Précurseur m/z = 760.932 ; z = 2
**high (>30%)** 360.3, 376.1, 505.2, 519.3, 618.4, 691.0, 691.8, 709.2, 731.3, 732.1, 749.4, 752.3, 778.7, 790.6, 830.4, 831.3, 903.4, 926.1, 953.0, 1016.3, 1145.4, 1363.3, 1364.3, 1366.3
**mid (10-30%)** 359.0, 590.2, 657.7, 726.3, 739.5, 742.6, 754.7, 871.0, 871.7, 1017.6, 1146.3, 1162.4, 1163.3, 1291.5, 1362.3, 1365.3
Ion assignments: y1 at 376.1 | y2 at 505.2 | y3 at 691.0 | y4 at 790.6 | y5 at 903.4 | y7 at 1162.4 | b1 at 359.0 | b2 at 519.3 | b3 at 618.4 | b4 at 731.3 | b5 at 830.4 | b6 at 1016.3 | b7 at 1145.4 | a3 at 590.2 | b7 isotope at 1146.3 | y7 isotope at 1163.3
Top candidate: [TMT6plex]-EC[Carbamidomethyl]VIVWEK[TMT6plex]
How sure: 0.99
Modified residues: a TMT 6/10/11-plex tag on the N-terminus, carbamidomethylation on C2 and a TMT 6/10/11-plex tag on K8
Theoretical neutral mass: 1519.8474 Da
Intensity explained: 47%
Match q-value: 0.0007
Species: Mus musculus
Neutral mass: 1519.849 Da

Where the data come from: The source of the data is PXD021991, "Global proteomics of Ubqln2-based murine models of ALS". Species in the dataset: Homo sapiens and Mus musculus. Conditions of this sample: material: hippocampus; tmt channels: Ubqln2 knockout and wild type littermates mixed; method: TMT10-plex SPS-MS3, Orbitrap Fusion; fraction: 8. Proteins were subjected to digestion with trypsin. Spectra were acquired by CID fragmentation. Low-resolution MS/MS; allow 0.5 m/z on fragment masses.